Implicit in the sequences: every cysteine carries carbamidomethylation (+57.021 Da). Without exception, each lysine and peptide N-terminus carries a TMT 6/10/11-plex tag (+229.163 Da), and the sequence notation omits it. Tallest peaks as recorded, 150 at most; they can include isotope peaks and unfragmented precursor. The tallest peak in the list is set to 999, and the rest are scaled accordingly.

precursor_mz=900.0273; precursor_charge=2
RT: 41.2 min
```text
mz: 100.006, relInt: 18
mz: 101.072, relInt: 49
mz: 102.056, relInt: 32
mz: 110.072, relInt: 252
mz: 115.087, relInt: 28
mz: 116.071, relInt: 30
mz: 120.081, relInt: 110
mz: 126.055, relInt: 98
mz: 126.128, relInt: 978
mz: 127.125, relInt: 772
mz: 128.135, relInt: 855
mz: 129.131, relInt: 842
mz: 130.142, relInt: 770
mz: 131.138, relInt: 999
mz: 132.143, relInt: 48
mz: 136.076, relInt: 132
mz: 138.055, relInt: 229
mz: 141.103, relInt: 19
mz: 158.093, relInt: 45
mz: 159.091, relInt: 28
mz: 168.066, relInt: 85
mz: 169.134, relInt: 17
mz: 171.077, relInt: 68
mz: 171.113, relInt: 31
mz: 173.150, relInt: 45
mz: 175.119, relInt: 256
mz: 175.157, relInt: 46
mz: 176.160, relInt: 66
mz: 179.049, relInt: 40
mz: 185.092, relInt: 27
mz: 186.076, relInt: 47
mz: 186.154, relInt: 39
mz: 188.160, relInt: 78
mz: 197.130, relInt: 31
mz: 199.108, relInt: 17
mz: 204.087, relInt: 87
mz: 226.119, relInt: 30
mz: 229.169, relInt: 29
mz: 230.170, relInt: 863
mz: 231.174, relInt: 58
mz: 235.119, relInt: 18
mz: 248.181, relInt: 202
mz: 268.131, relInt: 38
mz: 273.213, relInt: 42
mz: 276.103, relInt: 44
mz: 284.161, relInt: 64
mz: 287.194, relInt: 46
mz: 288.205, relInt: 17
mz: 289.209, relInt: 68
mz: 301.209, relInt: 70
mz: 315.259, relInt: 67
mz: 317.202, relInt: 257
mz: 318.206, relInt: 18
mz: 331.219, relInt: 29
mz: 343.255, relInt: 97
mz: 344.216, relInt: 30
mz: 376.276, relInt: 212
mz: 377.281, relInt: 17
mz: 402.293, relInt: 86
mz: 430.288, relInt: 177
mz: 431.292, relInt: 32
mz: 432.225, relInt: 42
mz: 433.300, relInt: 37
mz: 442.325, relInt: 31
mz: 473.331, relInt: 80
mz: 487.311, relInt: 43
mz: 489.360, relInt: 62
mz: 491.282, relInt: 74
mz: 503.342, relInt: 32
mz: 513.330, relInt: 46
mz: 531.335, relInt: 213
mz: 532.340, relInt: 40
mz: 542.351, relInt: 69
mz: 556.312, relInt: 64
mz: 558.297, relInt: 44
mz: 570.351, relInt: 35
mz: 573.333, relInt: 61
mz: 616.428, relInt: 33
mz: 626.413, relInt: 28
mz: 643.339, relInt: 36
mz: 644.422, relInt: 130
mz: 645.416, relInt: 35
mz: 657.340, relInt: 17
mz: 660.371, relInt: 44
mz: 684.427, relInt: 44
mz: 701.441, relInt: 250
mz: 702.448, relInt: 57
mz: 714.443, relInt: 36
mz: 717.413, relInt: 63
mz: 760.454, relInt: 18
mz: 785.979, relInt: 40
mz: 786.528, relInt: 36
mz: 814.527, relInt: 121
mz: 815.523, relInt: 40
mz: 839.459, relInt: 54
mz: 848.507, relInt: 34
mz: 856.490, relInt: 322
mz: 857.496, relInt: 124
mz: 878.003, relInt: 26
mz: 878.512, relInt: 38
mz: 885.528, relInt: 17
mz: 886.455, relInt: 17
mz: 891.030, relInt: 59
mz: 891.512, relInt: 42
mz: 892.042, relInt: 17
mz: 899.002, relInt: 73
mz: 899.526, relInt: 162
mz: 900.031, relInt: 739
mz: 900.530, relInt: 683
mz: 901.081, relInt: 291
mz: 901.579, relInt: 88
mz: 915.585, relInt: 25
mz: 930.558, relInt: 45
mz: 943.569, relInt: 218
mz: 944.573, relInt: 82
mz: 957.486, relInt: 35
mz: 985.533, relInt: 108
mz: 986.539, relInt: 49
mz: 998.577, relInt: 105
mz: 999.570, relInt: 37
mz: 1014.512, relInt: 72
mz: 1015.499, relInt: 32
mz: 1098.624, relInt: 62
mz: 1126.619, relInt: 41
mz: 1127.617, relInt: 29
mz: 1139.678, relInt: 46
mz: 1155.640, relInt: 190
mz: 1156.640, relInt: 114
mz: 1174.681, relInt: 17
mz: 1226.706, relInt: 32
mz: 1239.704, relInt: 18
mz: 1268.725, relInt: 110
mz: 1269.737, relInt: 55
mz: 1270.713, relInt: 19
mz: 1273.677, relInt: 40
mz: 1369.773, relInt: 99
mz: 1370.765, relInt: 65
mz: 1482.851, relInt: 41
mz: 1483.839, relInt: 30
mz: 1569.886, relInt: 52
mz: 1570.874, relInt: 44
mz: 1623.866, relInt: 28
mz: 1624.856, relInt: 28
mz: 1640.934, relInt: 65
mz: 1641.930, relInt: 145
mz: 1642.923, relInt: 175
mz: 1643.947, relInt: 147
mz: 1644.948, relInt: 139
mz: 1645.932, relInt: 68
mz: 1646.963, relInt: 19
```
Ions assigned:
y_1 +R: 175.119
y_2 +L: 288.205
y_5 +PTS: 573.333
y_6 +S: 660.371
y_8 +PV: 856.490
y_9 +E: 985.533
y_10 +I: 1098.624
y_11 +G: 1155.640
y_12 +L: 1268.725
y_13 +T: 1369.773
y_14 +L: 1482.851
b_1 +S: 317.202
b_2 +L: 430.288
b_3 +T: 531.335
b_4 +L: 644.422
b_5 +G: 701.441
b_6 +I: 814.527
b_7 +E: 943.569
b_9 +PV: 1139.678
y_1-NH3: 158.093
y_5-NH3: 556.312
y_6-NH3: 643.339
y_8-NH3: 839.459
b_3-H2O: 513.330
b_4-H2O: 626.413
a_1: 289.209
a_2: 402.293
a_3: 503.342
a_4: 616.428
a_6: 786.528
prec-H2O++: 891.030
prec-NH3++: 891.512
prec++: 900.031
internal PVS: 284.161
Imm-E: 102.056
intact tag: 230.170
reporter ion: 126.128
reporter ion: 127.125
reporter ion: 128.135
reporter ion: 129.131
reporter ion: 130.142
reporter ion: 131.138
reporter ion M+1: 132.143
intact tag M+1: 231.174
b_1 M+1: 318.206
b_2 M+1: 431.292
b_3 M+1: 532.340
b_5 M+1: 702.448
b_6 M+1: 815.523
y_8 M+1: 857.496
prec++ M+1: 900.530
b_7 M+1: 944.573
y_9 M+1: 986.539
y_11 M+1: 1156.640
y_12 M+1: 1269.737
y_13 M+1: 1370.765
Proposed sequence: SLTLGIEPVSPTSLR
Certainty: 99%
Theoretical neutral mass: 1798.0403 Da | Mass error: -0.1 ppm | From protein: Vasorin (VASN, Q6EMK4) | Protein positions: 463-477 | Neutral mass: 1798.040 Da

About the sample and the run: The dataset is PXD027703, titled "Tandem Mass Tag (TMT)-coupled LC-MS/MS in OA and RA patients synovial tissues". Biological source: Homo sapiens. The sample: run type: fraction series; material: synovial tissue; mixed groups: rheumatoid arthritis pools and osteoarthritis pools; extract: high pH reversed-phase peptide fraction. Protease: trypsin. Acquisition: HCD on Q Exactive.